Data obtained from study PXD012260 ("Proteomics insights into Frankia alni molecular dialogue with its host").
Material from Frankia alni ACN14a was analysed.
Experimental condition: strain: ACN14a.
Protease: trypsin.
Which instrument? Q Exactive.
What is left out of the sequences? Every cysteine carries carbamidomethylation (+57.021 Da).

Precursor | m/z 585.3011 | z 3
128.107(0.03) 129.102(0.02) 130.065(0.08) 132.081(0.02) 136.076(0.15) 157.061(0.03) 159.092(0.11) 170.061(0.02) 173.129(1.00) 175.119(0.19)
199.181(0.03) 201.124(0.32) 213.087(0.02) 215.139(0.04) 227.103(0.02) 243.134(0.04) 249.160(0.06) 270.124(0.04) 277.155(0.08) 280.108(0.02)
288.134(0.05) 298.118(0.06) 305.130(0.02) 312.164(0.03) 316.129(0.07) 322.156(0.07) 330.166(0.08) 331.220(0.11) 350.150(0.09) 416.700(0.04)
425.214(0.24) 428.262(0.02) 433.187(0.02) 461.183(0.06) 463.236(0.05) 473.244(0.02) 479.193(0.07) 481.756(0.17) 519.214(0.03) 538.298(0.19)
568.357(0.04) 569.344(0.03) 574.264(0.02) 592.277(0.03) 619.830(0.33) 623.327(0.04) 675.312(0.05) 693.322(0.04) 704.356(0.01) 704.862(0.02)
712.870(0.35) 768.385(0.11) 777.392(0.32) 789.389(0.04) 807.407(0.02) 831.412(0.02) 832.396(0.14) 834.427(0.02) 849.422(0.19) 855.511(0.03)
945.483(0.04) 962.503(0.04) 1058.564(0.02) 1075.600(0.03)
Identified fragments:
  173.13 a2+
  712.87 y10++
  619.83 y9++
  201.12 b2+
  777.39 y11++
  425.21 y6++
  849.42 y6+
  538.30 y8++
  175.12 y1+
  481.76 y7++
  136.08 Y immonium
  832.40 y6-NH3+
  331.22 y2+
  159.09 W immonium
  768.39 y11-H2O++
  350.15 int(WY)
  277.16 int(YL)
  330.17 b3+
  316.13 int(EW)
  479.19 int(EWY)
  322.16 int(WY-CO)
  461.18 int(EWY-H2O)
  249.16 int(YL-CO)
  298.12 int(EW-H2O)
  675.31 int(PEYER)
  288.13 int(EW-CO)
  463.24 int(WYL)
  416.70 y6-NH3++
  945.48 y7-NH3+
  215.14 int(LE-CO)
  243.13 int(LE)
  962.50 y7+
  623.33 y4+
  1075.60 y8+
  312.16 y4++
  592.28 int(LEWY)
  1058.56 y8-NH3+
  227.10 int(PE)
  704.86 y10-NH3++ 13C
  831.41 y6-H2O+
  473.24 y7-NH3++
  704.36 y10-NH3++
What it could be:
* SLEWYLLPEYERR (near certain, 99%)
Chemical formula: C82H120N20O23 | Precursor error: -1.2 ppm | Intensity explained: 89% | Protein match: Coproheme decarboxylase (chdC, Q0RNY3) | Protein positions: 144-156 | Organism: Frankia alni | Order not fixed by the main ion series: S1-L2, P8-E9, Y10-E11